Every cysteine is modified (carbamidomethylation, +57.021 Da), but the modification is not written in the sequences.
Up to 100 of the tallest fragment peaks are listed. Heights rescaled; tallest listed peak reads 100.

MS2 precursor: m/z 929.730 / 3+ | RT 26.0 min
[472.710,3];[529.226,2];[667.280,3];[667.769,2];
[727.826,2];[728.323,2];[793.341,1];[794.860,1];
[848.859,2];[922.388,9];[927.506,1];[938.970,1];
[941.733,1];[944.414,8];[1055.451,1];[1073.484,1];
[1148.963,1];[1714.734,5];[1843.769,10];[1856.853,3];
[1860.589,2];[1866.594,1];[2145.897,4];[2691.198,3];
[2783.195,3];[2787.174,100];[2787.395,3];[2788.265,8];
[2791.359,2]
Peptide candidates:
1. LPQQDHTTTTDSEMEEPY(ph)LQESK (prob. 50%)
2. LPQQDHTTTTDSEMEEPYLQES(ph)K (prob. 10%)
The site of the modification is ambiguous.
Precursor neutral mass: 2786.168 Da
Labelled peaks for the first candidate: y7++ at 472.710 | y10++ at 667.280 | b13++ at 727.826 | b13++ 13C at 728.323 | b14++ at 793.341 | b15-H2O++ at 848.859 | b16++ at 922.388 | y7+ at 944.414 | y8-H2O+ at 1055.451 | b19++ at 1148.963 | b15+ at 1714.734 | b16+ at 1843.769 | parent+ at 2787.174

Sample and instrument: Species sampled: Homo sapiens. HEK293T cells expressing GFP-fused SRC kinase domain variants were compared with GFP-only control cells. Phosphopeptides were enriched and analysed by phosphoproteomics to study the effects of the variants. Experimental condition: strain: HEK293T; material: cell lysate; extract: TiO2 phosphopeptide enrichment. Proteins were proteolysed with trypsin.